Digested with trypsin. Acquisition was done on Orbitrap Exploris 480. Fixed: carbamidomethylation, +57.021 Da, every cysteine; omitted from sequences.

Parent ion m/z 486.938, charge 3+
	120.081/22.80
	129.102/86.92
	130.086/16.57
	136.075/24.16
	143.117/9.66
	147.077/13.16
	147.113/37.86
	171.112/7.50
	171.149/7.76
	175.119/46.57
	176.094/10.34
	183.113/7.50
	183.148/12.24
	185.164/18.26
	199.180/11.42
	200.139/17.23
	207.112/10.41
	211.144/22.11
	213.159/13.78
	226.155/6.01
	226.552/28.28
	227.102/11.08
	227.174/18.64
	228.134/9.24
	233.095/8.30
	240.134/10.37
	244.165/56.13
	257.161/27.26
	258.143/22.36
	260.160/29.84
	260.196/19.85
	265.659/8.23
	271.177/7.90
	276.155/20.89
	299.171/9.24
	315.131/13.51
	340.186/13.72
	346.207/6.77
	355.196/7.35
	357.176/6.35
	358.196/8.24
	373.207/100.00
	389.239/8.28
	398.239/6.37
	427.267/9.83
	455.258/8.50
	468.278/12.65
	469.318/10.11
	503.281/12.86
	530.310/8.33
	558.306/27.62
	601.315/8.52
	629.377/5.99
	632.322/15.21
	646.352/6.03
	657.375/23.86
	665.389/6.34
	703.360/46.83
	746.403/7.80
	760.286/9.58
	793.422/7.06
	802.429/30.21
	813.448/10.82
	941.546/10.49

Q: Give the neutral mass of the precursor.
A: The expression (m/z − 1.00728) × 3 evaluates to 1457.792 Da.

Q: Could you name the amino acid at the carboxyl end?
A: It is lysine (K).

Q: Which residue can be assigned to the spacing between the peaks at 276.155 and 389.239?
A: The match is leucine or isoleucine (L/I): gap 113.084, residue mass 113.084.

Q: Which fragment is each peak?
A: y1 = 147.113; y2 = 276.155; y3 = 389.239; y4 = 503.281; y5 = 632.322; y6 = 703.360; y7 = 802.429; b6 = 558.306; b7 = 657.375; y1-18 = 129.102; y1-17 = 130.086; y2-18 = 258.143; a6 = 530.310; a7 = 629.377; int. GGI = 228.134; int. KAG = 257.161; int. AGGI = 299.171; int. AEN = 315.131; int. ENL = 357.176

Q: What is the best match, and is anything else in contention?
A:
#1 MKAGGIVVAENLEK (99%)

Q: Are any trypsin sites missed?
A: Uncut after K2; total 1.

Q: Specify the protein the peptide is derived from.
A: Succinyl-CoA synthetase, beta subunit (Ferpe_0305, H9UAA3), residues 59 to 72.

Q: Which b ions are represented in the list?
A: b6 and b7.

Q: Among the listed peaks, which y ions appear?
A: y1, y2, y3, y4, y5, y6 and y7.